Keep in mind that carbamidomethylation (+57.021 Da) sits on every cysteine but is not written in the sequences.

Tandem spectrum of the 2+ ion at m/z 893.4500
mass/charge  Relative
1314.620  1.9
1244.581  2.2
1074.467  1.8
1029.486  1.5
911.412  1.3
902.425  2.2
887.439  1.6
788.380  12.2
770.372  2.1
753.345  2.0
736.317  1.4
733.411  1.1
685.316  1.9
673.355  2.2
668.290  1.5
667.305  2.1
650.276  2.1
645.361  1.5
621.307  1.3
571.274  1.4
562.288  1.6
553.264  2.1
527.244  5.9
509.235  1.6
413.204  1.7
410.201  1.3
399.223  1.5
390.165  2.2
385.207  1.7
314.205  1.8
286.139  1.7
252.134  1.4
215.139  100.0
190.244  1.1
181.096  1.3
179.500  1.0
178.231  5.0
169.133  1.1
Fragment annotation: 215.139 is y2, 527.244 is internal PTAE(+14.02)N, 390.165 is internal PEY, 673.355 is internal PEYLGL, 1244.581 is b12, 553.264 is b6-H2O, 667.305 is b7-H2O, 685.316 is b7, 314.205 is y3, 1074.467 is b10, 413.204 is internal PTAE(+14.02), 385.207 is internal GLDV, 286.139 is internal GLD, 399.223 is internal LGLD, 668.290 is b7-NH3, 571.274 is b6, 410.201 is b5-H2O, 911.412 is b9
First choice: GTPTAE(+14.02)NPEYLGLDVPV (40%)
Measured neutral mass: 1784.885 Da

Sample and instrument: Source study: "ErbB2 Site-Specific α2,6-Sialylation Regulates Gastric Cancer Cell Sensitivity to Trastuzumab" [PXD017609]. Source organism: Homo sapiens. Sample details: material: ErbB2 immunoprecipitate, gel band. Digestion enzyme: trypsin. Acquired on Orbitrap Fusion with HCD.